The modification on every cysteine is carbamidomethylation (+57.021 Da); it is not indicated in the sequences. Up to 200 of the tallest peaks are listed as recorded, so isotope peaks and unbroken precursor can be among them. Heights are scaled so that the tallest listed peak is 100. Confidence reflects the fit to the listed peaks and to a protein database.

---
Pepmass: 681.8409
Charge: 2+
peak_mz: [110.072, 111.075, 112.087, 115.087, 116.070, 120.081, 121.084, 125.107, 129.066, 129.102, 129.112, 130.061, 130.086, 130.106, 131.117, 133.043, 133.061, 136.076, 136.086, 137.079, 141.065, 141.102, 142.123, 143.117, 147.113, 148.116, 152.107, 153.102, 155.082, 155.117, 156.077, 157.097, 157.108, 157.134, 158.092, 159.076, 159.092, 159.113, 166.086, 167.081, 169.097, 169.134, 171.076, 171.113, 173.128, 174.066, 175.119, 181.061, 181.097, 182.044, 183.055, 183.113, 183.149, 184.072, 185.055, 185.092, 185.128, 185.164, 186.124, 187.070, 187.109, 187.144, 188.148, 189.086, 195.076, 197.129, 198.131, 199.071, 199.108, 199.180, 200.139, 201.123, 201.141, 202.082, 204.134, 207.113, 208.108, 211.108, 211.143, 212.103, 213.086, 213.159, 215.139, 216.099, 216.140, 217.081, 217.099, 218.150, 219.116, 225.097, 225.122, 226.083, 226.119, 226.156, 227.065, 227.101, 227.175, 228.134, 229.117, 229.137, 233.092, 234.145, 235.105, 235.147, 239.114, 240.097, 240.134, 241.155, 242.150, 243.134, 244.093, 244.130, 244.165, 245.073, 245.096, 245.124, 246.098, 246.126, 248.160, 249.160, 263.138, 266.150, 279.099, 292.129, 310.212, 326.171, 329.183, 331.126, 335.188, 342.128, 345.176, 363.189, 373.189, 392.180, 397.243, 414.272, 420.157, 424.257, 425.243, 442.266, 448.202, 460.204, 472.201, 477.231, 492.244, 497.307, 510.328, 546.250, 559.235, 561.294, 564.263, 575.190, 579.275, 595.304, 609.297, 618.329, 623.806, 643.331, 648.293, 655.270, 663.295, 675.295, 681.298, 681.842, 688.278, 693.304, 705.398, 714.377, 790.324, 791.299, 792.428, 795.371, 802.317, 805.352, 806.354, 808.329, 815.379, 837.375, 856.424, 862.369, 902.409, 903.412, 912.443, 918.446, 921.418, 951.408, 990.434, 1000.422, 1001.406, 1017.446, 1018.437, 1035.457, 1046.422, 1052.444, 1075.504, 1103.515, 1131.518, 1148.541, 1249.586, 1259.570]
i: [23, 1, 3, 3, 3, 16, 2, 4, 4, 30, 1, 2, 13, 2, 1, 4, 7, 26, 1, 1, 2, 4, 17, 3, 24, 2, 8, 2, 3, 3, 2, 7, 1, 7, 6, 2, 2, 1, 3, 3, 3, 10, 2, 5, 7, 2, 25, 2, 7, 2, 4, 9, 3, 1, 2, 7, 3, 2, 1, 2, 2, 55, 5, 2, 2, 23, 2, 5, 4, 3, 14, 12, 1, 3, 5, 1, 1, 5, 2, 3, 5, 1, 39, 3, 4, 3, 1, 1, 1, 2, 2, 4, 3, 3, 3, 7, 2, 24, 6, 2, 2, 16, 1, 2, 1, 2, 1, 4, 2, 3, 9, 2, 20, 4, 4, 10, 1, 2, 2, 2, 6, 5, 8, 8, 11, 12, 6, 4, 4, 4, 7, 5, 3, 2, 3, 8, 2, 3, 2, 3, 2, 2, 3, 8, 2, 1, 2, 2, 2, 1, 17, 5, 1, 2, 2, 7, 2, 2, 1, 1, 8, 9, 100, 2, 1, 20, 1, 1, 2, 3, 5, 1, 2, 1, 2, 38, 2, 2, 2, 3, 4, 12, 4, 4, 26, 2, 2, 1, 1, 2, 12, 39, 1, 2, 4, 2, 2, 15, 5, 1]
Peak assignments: y1-H2O at 129.10 | y1-NH3 at 130.09 | y1 at 147.11 | y1+i at 148.12 | SN-H2O internal at 184.07 | a2 at 187.14 | a2+i at 188.15 | ES-CO internal at 189.09 | b2-H2O at 197.13 | b2-H2O+i at 198.13 | ES-H2O internal at 199.07 | IN-CO internal at 200.14 | LD-CO internal at 201.12 | IN-CO internal+i at 201.14 | SN internal at 202.08 | b2 at 215.14 | NE-CO internal at 216.10 | ES internal at 217.08 | NE-H2O internal at 226.08 | IN internal at 228.13 | LD internal at 229.12 | IN internal+i at 229.14 | y2 at 234.15 | y2+i at 235.15 | NE internal at 244.09 | b3-H2O at 310.21 | TIN internal at 329.18 | ESN internal at 331.13 | y3-H2O at 345.18 | y3 at 363.19 | a4 at 414.27 | b4-H2O at 424.26 | b4-NH3 at 425.24 | b4 at 442.27 | y4-NH3 at 460.20 | NLDE internal at 472.20 | y4 at 477.23 | y5-H2O at 546.25 | y5 at 564.26 | y6-H2O at 675.30 | precursor(2+) at 681.84 | y6 at 693.30 | y7-H2O at 790.32 | y7-NH3 at 791.30 | y7 at 808.33 | y8-H2O at 903.41 | y8 at 921.42 | y9-H2O at 1017.45 | y9-NH3 at 1018.44 | y9 at 1035.46 | y10-NH3 at 1131.52 | y10 at 1148.54 | y11 at 1249.59
Top candidate: LTINLDESNESK
ID confidence: 99%
Runners-up: nothing close
Mods: none; Precursor error: -0.1 ppm; Cleavages seen: 11 of 11; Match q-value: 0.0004; Order taken from the database: none

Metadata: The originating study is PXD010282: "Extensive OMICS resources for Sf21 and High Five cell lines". Species in the dataset: Spodoptera frugiperda and Trichoplusia ni. Sample conditions: strain: Sf21; material: cells; extract: tryptic peptides, high pH reversed-phase prefractionated; method: MaxQuant Andromeda peak list, HCD FTMS. Cleavage enzyme: trypsin. Fragment peaks have been charge-reduced to 1+ wherever their charge could be determined.